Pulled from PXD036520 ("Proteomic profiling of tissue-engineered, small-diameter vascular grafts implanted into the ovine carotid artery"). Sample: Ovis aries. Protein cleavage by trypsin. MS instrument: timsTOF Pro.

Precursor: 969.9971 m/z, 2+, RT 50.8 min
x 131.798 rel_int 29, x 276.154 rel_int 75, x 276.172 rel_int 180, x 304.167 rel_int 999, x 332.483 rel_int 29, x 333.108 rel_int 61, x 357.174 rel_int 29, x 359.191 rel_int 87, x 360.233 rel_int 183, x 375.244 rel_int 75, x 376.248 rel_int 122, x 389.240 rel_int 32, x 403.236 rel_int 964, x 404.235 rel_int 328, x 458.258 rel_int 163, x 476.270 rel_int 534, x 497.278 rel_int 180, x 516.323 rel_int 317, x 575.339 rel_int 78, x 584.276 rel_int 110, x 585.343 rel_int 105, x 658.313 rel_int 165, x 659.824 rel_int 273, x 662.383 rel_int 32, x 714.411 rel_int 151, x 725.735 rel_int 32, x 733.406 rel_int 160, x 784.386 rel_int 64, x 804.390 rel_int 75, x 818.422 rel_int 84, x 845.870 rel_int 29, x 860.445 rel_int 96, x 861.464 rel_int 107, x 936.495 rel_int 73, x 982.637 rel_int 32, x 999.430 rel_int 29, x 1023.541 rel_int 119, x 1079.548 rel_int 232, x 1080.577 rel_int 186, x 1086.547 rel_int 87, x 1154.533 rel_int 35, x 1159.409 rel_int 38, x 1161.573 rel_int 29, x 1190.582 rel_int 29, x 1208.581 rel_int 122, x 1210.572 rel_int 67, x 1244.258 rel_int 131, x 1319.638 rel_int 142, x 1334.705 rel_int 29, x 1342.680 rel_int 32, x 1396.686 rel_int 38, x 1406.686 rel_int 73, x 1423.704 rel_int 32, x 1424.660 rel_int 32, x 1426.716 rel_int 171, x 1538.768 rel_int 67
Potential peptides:
- (carb)-FIVLSQEGSLC(cam)SVSIEK - probable
Modified residues: carbamylation on the N-terminus and carbamidomethylation on C11; Elemental formula: C84H139N21O29S; Explained intensity: 59%; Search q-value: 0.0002; Observed mass: 1937.980 Da
Assignments:
304.167: b2
403.236: b3
476.270: y4
516.323: b4
659.824: y12-H2O++
1079.548: y10
276.172: a2
458.258: y4-H2O
1319.638: y12-NH3
1208.581: y11
585.343: b5-H2O
860.445: b7
818.422: y15++
575.339: y5
276.154: y2
375.244: a3
804.390: y7-H2O
389.240: y3
662.383: y6
1190.582: y11-H2O